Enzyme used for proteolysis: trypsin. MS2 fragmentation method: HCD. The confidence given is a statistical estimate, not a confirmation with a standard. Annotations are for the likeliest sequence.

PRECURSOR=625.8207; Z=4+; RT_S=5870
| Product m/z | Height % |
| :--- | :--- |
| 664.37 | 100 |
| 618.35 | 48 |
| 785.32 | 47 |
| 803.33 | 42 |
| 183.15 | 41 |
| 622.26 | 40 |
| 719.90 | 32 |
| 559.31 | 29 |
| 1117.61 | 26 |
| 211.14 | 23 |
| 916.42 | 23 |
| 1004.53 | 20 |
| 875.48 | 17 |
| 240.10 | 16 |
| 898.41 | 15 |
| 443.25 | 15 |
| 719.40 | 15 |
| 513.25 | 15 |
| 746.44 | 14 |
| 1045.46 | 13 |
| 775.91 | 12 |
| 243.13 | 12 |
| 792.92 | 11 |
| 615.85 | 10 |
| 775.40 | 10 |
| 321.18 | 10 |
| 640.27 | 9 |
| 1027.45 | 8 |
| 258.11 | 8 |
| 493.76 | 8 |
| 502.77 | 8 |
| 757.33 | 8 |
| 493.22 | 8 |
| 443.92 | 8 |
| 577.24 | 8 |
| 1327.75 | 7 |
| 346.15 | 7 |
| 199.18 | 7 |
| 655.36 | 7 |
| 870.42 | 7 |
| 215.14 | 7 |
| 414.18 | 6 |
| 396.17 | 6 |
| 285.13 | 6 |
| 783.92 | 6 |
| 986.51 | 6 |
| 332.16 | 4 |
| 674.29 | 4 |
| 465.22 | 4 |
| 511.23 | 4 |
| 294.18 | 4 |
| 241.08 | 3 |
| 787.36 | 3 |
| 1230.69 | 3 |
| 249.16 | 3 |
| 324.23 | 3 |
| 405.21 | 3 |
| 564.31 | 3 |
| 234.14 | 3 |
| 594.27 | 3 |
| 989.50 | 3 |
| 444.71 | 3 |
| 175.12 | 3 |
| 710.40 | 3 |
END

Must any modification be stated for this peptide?
The answer is no.

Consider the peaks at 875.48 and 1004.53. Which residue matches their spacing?
Subtraction gives 129.05, which matches the residue mass of glutamate (E) (129.04).

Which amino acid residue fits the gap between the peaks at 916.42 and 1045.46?
gap=129.04; residue=glutamate (E); residue mass=129.04

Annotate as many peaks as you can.
234.14 is y(2); 321.18 is y(3); 618.35 is y(6); 746.44 is y(7); 875.48 is y(8); 1004.53 is y(9); 502.77 is y(9)^2; 1117.61 is y(10); 559.31 is y(10)^2; 1230.69 is y(11); 615.85 is y(11)^2; 1327.75 is y(12); 664.37 is y(12)^2; 443.25 is y(12)^3; 792.92 is y(14)^2; 511.23 is b(4); 640.27 is b(5); 803.33 is b(6); 916.42 is b(7); 1045.46 is b(8); 986.51 is y(9)-H2O; 493.76 is y(9)-H2O^2; 655.36 is y(12)-H2O^2; 719.40 is y(13)-H2O^2; 719.90 is y(13)-NH3^2; 783.92 is y(14)-H2O^2; 346.15 is b(3)-H2O; 493.22 is b(4)-H2O; 622.26 is b(5)-H2O; 785.32 is b(6)-H2O; 898.41 is b(7)-H2O; 1027.45 is b(8)-H2O; 183.15 is internal PI-CO; 211.14 is internal PI; 215.14 is internal IE-CO; 240.10 is internal EQ-H2O; 243.13 is internal IE; 258.11 is internal EQ; 285.13 is internal HF; 324.23 is internal PII; 396.17 is internal HFE-H2O; 414.18 is internal HFE; 674.29 is internal PHFEY

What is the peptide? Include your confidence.
1. EPHFEYIEQPIIEEKPSLSSK (0.99)

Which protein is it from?
E3 SUMO-protein ligase KIAA1586 (KIAA1586, Q9HCI6), residues 105 to 125.

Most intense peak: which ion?
At m/z 664.37: y(12)^2, corresponding to the last 12 residues (PIIEEKPSLSSK), charge 2+.